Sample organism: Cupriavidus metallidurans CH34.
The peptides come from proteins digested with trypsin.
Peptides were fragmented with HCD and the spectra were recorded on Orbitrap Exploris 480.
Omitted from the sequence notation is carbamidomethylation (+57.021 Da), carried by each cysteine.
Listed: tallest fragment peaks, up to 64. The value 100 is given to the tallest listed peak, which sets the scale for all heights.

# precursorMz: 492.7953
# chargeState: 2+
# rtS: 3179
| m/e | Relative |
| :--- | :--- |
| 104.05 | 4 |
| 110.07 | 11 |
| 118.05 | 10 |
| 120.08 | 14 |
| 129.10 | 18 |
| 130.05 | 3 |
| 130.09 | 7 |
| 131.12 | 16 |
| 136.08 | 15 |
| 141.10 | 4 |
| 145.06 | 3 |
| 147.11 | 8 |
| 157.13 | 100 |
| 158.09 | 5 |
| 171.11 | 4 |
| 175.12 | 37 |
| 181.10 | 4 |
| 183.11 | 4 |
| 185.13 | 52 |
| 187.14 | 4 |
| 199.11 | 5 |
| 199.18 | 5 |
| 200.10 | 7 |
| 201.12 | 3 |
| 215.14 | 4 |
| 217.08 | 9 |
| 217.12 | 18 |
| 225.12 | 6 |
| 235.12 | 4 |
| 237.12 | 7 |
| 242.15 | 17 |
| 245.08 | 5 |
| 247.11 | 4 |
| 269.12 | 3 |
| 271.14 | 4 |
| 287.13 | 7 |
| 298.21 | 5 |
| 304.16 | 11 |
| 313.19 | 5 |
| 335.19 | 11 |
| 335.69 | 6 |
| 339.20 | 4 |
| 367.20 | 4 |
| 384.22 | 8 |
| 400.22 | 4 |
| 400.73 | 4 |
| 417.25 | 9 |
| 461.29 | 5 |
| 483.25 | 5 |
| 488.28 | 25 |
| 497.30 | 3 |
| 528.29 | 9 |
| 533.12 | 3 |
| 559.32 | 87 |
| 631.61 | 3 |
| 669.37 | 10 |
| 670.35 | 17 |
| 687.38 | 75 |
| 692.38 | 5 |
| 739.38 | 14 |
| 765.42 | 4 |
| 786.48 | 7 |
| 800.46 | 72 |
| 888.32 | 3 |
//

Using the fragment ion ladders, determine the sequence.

The precursor has m/z 492.7953 and charge 2+, which gives a neutral mass of 983.576 Da.

y-ion ladder, read starting at the C-terminus, from H2O plus a proton (19.018):
y1 175.12: +156.10 = R
y2 304.16: +129.04 = E
y3 417.25: +113.09 = L/I
y4 488.28: +71.03 = A
y5 559.32: +71.04 = A
y6 687.38: +128.06 = Q
y7 800.46: +113.08 = L/I
The gap from the last y ion to the whole peptide (MH+) is 184.12, which corresponds to maybe A + L/I; order not shown

Series: b; read from: N-terminus; start: a proton (1.007):
b2 185.13: +184.12 = maybe A + L/I; order not shown
b3 298.21: +113.08 = L/I

What the steps support is (184.12 Da)LQAALER; they leave the rest open. Read L as L or I.

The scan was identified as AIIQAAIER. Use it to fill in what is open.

184.12: AI, 184.121 by calculation
The whole peptide comes to 983.576 Da, against 983.576 measured.

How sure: near certain, 99%
Matched peaks:
| m/z | ion |
|---|---|
| 157.13 | a2 |
| 158.09 | y1-NH3 |
| 175.12 | y1 |
| 185.13 | b2 |
| 200.10 | internal-QA |
| 242.15 | internal-IQ |
| 271.14 | internal-QAA |
| 287.13 | y2-NH3 |
| 298.21 | b3 |
| 304.16 | y2 |
| 313.19 | internal-IQA |
| 335.19 | y6-H2O^2+ |
| 384.22 | internal-IQAA |
| 400.22 | y3-NH3 |
| 400.73 | y7^2+ |
| 417.25 | y3 |
| 488.28 | y4 |
| 559.32 | y5 |
| 669.37 | y6-H2O |
| 670.35 | y6-NH3 |
| 687.38 | y6 |
| 800.46 | y7 |